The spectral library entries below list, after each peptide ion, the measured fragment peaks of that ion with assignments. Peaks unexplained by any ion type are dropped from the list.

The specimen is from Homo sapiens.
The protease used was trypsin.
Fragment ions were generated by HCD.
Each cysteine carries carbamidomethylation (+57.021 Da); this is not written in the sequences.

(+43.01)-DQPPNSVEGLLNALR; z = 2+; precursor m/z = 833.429
  212.1027;2 = internal PN
  269.0875;2 = b2-H2O
  287.0982;9 = b2
  288.2020;2 = y2
  309.1549;3 = internal PPN
  359.2392;2 = y3
  384.1504;2 = b3
  396.1856;2 = internal PPNS
  473.2830;5 = y4
  495.2551;1 = internal PPNSV
  586.3665;5 = y5
  624.2961;2 = internal PPNSVE
  633.3467;1 = y12-NH3++
  641.8586;5 = y12++
  681.3835;3 = y13-H2O++
  681.8729;8 = y13-NH3++
  690.3840;100 = y13++
  699.4521;1 = y6
  745.4092;8 = y14-H2O++
  756.4717;8 = y7
  885.5135;14 = y8
  984.5831;5 = y9
  1071.6117;4 = y10
  1185.6581;2 = y11
  1265.6871;2 = y12-NH3
  1282.7098;14 = y12
  1379.7655;9 = y13
ID confidence: 0.99

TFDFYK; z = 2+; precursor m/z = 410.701
  120.0827;64 = immonium F
  129.1041;18 = y1-H2O
  130.0881;11 = y1-NH3
  136.0776;28 = immonium Y
  147.1149;25 = y1
  221.1315;100 = a2
  231.1160;5 = b2-H2O
  235.1111;17 = internal FD-CO
  249.1263;9 = b2
  263.1064;24 = internal FD
  283.1461;7 = internal FY-CO
  292.1685;5 = y2-H2O
  310.1806;43 = y2
  311.1447;1 = internal FY
  346.1436;1 = b3-H2O
  364.1544;6 = b3
  457.2504;23 = y3
  554.2709;2 = y4-H2O
  555.2540;5 = y4-NH3
  572.2797;68 = y4
  719.3490;30 = y5
ID confidence: 0.99